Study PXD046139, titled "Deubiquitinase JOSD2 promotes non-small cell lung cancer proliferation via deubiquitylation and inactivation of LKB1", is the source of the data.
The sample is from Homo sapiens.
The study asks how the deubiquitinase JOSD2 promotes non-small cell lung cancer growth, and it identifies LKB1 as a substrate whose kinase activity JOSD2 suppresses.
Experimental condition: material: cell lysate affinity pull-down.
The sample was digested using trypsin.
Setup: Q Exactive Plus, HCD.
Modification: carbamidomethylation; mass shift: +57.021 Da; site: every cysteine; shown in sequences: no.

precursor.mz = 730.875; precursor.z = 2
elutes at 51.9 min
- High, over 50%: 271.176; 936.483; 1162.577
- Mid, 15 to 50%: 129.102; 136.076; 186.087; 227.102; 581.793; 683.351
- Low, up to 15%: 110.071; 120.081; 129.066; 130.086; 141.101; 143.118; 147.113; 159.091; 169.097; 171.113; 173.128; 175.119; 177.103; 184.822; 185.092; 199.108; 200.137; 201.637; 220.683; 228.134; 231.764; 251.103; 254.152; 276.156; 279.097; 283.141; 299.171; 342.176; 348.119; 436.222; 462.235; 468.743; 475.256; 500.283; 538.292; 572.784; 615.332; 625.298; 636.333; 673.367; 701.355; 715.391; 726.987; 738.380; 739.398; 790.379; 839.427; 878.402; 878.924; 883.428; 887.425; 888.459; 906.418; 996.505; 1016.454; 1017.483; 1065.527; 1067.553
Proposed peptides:
1. AGGLPEPTLYWEK	near certain, 99%
Modifications: none | Calculated mass: 1459.7347 Da | Matched intensity: 75% | Bonds covered: 11 of 12 | From protein: Obscurin-like protein 1 (OBSL1, O75147) | Residues: 151-163 | Observed mass: 1459.735 Da
Assignments: 129.066 = b2, 129.102 = y1-H2O, 130.086 = y1-NH3, 136.076 = imm Y, 143.118 = int. GL-CO, 147.113 = y1, 159.091 = imm W, 171.113 = int. GL, 186.087 = b3, 199.108 = int. PT, 227.102 = int. PE, 228.134 = int. GGL, 271.176 = a4, 276.156 = y2, 299.171 = b4, 462.235 = y3, 468.743 = y7^2, 475.256 = int. PTLY, 572.784 = y9-H2O^2, 581.793 = y9^2, 625.298 = y4, 701.355 = int. PEPTLY, 738.380 = y5, 790.379 = int. PTLYWE, 839.427 = y6, 936.483 = y7, 1065.527 = y8, 1162.577 = y9